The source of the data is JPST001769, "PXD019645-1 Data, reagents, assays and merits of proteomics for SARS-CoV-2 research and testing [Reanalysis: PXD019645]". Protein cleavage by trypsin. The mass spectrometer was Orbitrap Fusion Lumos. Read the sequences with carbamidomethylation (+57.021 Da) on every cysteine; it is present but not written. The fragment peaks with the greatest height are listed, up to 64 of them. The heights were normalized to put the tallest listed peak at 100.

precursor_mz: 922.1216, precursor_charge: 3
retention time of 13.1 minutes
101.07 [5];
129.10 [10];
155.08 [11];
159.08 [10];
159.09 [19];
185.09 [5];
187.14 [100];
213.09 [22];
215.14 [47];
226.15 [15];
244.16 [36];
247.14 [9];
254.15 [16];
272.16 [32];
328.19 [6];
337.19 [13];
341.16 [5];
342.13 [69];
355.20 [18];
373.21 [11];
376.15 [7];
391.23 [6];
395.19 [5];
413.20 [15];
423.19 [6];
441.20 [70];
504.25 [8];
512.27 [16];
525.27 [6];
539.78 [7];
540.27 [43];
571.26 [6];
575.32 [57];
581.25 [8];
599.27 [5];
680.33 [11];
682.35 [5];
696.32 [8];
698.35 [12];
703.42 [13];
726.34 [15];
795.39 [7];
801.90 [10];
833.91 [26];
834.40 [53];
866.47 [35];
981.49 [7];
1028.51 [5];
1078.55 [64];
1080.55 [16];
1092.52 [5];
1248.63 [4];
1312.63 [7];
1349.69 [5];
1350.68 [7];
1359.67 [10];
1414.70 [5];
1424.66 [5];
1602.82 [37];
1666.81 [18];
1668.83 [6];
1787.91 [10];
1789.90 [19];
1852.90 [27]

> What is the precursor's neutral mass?
2763.343 Da, the result of (m/z minus 1.00728) times 3.

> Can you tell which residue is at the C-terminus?
It is lysine (K).

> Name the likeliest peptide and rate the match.
TLGTPDEVVWPGVTSM(ox)PDYKPSFPK
Confidence: 0.99

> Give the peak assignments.
y2 +PK at 244.16, y3 +F at 391.23, y5 +PS at 575.32, y6 +K at 703.42, y7 +Y at 866.47, y9 +PD at 1078.55, y9(2+) at 539.78, y11 +SM(ox) at 1312.63, y15 at 1666.81, y15(2+) at 833.91, y16 +W at 1852.90, b2 +TL at 215.14, b3 +G at 272.16, b4 +T at 373.21, y1-18 at 129.10, y2-18 at 226.15, y15-64 at 1602.82, y15-64(2+) at 801.90, b3-18 at 254.15, b4-18 at 355.20, b7-18 at 696.32, b8-18 at 795.39, a2 at 187.14, internal PG at 155.08, internal GT at 159.08, internal PS at 185.09, internal PD at 213.09, internal EVV at 328.19, internal WPG at 341.16, internal PDE at 342.13, internal PDY at 376.15, internal PDEV at 441.20, internal PDYK at 504.25, internal PDEVV at 540.27, internal PDEVVW at 726.34, W immonium at 159.09

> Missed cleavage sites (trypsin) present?
There are none.